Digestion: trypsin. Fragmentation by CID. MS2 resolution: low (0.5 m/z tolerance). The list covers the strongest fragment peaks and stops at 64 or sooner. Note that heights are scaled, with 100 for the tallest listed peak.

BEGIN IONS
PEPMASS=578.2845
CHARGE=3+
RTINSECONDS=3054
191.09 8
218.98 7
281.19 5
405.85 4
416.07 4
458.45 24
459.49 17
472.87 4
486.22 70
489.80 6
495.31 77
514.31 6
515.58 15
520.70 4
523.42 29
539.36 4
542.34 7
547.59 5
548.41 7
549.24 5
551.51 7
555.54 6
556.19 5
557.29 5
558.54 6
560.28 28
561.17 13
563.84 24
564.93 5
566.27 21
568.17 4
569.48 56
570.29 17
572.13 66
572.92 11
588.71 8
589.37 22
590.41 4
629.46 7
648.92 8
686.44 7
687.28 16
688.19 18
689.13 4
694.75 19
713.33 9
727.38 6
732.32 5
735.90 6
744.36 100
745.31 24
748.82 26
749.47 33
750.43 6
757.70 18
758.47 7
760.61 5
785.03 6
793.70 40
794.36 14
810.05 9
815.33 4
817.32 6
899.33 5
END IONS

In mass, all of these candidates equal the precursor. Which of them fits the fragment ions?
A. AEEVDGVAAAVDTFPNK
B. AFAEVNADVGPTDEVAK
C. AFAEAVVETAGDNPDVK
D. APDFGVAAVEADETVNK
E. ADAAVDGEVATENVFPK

The answer is C. The matched b and y ions number 0 for A, 7 for B, 12 for C, 1 for D and 1 for E.

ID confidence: almost certain, 99%
Ions assigned: 191.09 -> a2, 218.98 -> b2, 458.45 -> y4 or y9++, 486.22 -> b10-H2O++, 495.31 -> b10++, 523.42 -> y10++, 563.84 -> y11-H2O++, 589.37 -> b6, 590.41 -> b6 isotope, 648.92 -> y13-H2O++, 687.28 -> y6, 688.19 -> b7, 689.13 -> b7 isotope, 713.33 -> y14-H2O++, 744.36 -> y7, 745.31 -> y7 isotope, 748.82 -> y15-H2O++, 757.70 -> y15++, 793.70 -> b16++, 815.33 -> y8, 817.32 -> b8